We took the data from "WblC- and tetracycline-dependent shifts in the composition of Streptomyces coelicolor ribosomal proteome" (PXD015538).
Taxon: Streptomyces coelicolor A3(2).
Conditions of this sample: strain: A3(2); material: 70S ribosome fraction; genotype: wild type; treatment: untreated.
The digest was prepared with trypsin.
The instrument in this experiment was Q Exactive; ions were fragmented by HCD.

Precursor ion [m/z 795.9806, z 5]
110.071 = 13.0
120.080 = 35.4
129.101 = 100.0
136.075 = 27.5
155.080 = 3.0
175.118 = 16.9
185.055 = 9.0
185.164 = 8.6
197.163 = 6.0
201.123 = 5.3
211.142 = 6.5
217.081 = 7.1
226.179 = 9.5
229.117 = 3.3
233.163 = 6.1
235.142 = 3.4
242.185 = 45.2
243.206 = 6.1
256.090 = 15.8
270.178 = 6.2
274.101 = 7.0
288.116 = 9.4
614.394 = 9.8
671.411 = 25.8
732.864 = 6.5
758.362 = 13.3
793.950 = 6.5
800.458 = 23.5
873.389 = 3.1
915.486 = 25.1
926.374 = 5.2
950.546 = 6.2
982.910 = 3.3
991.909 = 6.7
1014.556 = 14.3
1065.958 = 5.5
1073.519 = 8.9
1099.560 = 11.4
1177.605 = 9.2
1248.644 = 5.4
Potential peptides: {"(cam)-VLDSAIANAAHNYDHTDADSLFISEAYVDEGPTLKR": "very weak, 30%"}
Measured neutral mass: 3974.867 Da
Fragment ions:
- 110.071: imm. H
- 120.080: imm. F
- 129.101: a1
- 136.075: imm. Y
- 155.080: internal GP
- 175.118: y1
- 201.123: internal SL
- 217.081: internal TD
- 229.117: internal LD
- 242.185: a2
- 256.090: internal DSA-H2O
- 270.178: b2
- 274.101: internal DSA
- 288.116: internal TDA
- 614.394: y5
- 671.411: y6
- 732.864: y13++
- 800.458: y7
- 915.486: y8
- 1014.556: y9
- 1177.605: y10
- 1248.644: y11